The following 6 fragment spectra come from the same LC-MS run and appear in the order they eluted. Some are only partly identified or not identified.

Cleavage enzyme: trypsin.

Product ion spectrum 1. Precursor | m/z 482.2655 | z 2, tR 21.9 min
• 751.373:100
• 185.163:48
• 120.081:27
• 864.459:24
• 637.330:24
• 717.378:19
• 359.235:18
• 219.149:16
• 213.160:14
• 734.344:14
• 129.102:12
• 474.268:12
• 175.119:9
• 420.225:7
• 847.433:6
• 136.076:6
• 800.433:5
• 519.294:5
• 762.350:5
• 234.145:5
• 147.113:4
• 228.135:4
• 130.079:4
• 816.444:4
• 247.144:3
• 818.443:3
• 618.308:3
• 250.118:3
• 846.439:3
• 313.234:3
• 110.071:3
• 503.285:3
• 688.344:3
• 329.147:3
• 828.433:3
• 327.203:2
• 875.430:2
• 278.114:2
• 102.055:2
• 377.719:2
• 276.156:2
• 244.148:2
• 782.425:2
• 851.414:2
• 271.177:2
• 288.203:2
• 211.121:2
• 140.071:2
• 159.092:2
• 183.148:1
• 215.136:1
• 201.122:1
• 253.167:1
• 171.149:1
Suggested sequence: VLNYDALR
Probability: 99%
Other possibilities: -
Fragment annotation: y1 at 175.119, y2 at 288.203, y4 at 474.268, y5 at 637.330, y6 at 751.373, y7 at 864.459, b2 at 213.160, b3 at 327.203, y2-17 at 271.177, y6-17 at 734.344, y7-18 at 846.439, y7-17 at 847.433, a2 at 185.163, internal-LN at 228.135, internal-NY-28 at 250.118, internal-NY at 278.114, Imm-Y at 136.076

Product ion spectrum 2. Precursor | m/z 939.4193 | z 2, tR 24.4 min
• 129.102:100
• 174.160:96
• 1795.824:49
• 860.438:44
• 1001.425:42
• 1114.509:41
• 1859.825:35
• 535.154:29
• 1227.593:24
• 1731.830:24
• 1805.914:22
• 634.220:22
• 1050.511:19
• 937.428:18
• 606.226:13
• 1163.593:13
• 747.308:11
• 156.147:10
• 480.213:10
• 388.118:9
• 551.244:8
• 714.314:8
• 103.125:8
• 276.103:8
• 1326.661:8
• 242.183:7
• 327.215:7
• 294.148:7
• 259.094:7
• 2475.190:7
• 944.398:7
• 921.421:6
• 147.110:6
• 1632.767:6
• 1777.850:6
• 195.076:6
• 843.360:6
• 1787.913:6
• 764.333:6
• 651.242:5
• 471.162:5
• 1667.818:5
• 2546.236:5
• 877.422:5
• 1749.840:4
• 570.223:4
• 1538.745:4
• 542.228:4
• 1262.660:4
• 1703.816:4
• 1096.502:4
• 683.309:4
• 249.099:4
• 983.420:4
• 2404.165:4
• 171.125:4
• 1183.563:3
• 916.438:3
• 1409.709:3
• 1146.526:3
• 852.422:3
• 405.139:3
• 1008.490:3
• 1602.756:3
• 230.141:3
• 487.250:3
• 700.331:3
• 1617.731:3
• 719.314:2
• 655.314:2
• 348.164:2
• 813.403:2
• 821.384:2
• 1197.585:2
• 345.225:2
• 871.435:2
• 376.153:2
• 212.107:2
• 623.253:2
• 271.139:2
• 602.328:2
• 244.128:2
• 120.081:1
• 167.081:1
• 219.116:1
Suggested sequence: QMEM[Dioxidation]VILGTEYAGEM[Oxidation]K
Probability: 85%
Other possibilities: -
Fragment annotation: y2 at 294.148, y4 at 480.213, y5 at 551.244, y6 at 714.314, y7 at 843.360, y8 at 944.398, y9 at 1001.425, y10 at 1114.509, y11 at 1227.593, y12 at 1326.661, b5 at 651.242, b6 at 764.333, b7 at 877.422, y1-18 at 129.102, y5-64 at 487.250, y9-64 at 937.428, y9-18 at 983.420, y10-64 at 1050.511, y10-18 at 1096.502, y11-64 at 1163.593, y12-64 at 1262.660, y12-17(2+) at 655.314, b4-17 at 535.154, b5-17 at 634.220, b6-17 at 747.308, b10-18 at 1146.526, a5 at 623.253

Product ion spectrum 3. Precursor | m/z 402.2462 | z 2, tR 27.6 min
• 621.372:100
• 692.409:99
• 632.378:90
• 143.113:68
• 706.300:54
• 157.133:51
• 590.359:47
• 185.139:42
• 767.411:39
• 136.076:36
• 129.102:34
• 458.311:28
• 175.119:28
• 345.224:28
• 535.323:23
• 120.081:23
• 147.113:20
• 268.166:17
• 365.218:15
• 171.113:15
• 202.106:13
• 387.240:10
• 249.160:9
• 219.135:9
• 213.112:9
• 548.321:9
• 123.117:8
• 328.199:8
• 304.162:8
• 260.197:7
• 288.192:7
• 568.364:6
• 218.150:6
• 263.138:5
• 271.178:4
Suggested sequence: AVPGLFAK isolated at M+1
Probability: 98%
Other possibilities: -
Fragment annotation: y1 at 147.113, y2 at 218.150, y3 at 365.218, y5 at 535.323, y6 at 632.378, b2 at 171.113, b3 at 268.166, y1-18 at 129.102, Imm-F at 120.081

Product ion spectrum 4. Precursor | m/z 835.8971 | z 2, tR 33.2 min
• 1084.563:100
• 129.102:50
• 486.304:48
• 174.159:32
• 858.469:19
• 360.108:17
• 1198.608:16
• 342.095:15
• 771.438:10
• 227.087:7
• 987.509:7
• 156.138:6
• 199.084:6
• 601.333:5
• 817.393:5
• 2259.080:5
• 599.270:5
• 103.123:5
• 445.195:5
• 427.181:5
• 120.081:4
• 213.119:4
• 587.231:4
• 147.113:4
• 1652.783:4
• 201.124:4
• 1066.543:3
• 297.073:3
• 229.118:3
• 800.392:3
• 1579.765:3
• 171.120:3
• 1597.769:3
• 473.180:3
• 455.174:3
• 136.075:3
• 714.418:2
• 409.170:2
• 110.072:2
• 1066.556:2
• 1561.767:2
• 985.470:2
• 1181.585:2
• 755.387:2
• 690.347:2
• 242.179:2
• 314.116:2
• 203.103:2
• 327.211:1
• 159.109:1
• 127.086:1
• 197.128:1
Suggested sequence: unassigned

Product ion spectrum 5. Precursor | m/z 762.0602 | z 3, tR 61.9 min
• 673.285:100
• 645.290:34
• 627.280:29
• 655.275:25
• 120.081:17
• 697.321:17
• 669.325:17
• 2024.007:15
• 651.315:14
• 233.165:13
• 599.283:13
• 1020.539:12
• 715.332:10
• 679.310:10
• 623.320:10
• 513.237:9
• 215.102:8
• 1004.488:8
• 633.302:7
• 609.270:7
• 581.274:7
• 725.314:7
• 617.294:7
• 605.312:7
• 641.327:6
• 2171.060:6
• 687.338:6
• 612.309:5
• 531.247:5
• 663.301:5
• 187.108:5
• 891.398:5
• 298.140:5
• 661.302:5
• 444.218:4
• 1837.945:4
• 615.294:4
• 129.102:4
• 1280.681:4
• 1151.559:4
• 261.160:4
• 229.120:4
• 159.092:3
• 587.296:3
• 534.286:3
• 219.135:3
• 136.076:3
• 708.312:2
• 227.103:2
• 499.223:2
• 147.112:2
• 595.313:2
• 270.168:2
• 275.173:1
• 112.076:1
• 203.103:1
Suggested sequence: LFGEK[Formyl]TYHFLPEFLASTQK
Probability: 75%
Other possibilities: LFGEKT[Formyl]YHFLPEFLASTQK (prob. 5%)
The site of the modification is ambiguous.
Fragment annotation for the first candidate: y1 at 147.112, y2 at 275.173, y5 at 534.286, y9 at 1020.539, y11 at 1280.681, y15 at 1837.945, y17 at 2024.007, y18 at 2171.060, b2 at 261.160, b8 at 1004.488, b9 at 1151.559, y1-18 at 129.102, b6-17 at 687.338, a2 at 233.165, Imm-F at 120.081, Imm-Y at 136.076

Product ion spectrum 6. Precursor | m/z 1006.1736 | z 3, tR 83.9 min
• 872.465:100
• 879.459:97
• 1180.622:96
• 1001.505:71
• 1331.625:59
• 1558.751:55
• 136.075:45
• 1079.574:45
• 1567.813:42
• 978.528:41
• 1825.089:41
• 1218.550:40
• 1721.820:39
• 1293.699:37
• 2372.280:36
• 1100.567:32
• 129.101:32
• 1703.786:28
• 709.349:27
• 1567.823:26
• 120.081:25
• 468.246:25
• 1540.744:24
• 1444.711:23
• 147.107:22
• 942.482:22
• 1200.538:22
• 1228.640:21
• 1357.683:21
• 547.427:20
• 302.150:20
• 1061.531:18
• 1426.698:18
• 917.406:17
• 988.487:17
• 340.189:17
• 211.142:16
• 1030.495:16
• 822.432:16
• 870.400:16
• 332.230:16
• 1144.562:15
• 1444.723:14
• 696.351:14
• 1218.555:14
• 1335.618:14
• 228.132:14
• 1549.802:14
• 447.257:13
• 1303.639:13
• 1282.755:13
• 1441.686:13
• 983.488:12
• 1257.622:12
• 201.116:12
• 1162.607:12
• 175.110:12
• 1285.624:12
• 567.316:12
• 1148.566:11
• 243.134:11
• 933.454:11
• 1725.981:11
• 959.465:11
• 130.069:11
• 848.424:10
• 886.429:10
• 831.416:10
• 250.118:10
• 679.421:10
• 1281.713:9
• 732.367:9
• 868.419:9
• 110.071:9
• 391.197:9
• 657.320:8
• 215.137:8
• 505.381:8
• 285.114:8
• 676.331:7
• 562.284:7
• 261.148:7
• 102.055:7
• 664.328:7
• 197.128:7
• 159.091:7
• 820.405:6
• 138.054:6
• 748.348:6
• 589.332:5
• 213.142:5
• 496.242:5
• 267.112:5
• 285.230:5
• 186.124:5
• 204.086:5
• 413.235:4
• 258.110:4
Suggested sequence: GLLELDYEESDAIPLEQVEPWTEIAR isolated at M+1
Probability: 90%
Other possibilities: -
Fragment annotation: y5 at 589.332, y7 at 872.465, y8 at 1001.505, y9 at 1100.567, y10 at 1228.640, y11 at 1357.683, y13 at 1567.813, b4 at 413.235, b8 at 933.454, b12 at 1335.618, y8-18 at 983.488, y13-18 at 1549.802, internal-PLE at 340.189, internal-PLEQ at 468.246, internal-PLEQV at 567.316, Imm-E at 102.055, Imm-Y at 136.075, Imm-W at 159.091